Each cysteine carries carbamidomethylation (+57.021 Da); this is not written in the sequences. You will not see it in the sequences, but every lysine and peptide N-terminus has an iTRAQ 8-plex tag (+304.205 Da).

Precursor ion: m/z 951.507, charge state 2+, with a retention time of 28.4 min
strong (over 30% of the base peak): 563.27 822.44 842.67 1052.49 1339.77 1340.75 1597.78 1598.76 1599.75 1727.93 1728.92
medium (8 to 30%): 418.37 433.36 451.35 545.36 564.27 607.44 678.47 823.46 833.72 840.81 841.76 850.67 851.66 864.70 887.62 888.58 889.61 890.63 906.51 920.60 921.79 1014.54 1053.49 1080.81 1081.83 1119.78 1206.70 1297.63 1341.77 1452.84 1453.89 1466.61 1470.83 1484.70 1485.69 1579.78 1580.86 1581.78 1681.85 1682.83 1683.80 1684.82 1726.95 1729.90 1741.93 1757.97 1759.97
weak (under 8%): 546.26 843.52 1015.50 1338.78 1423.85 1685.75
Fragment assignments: {"563.27": "y4", "678.47": "y5 +D", "822.44": "y7 +GS", "1052.49": "y9 +TE", "1484.70": "y10 +K", "418.37": "b1 +L", "850.67": "b2 +K", "1080.81": "b4 +TE", "1339.77": "b7 +GSD", "1452.84": "b8 +L", "1727.93": "b10 +CD", "864.70": "b10^2+", "545.36": "y4-H2O", "833.72": "b2-NH3", "1119.78": "b5-H2O", "1206.70": "b6-H2O", "564.27": "y4 isotope", "823.46": "y7 isotope", "851.66": "b2 isotope", "1053.49": "y9 isotope", "1081.83": "b4 isotope", "1340.75": "b7 isotope", "1453.89": "b8 isotope", "1485.69": "y10 isotope", "1728.92": "b10 isotope"}
Sequences that fit:
1) LKTEGSDLCDR - 99%
PTMs: only the fixed ones; Monoisotopic mass: 1901.0138 Da; Matched intensity: 49%; From protein: Dolichyl-diphosphooligosaccharide--protein glycosyltransferase subunit 1 (Rpn1, P07153); Position in protein: 535-545; Observed mass: 1900.999 Da; Residues whose order the peaks leave open: T3-E4, G5-S6, C9-D10

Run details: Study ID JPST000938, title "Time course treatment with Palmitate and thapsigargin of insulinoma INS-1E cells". Source species: Rattus rattus. Sample details: material: INS-1E insulinoma cells; strain: INS-1E. For digestion, trypsin was used. Fragmentation: CID; instrument: LTQ Orbitrap Velos. Fragment m/z values are accurate only to about 0.5.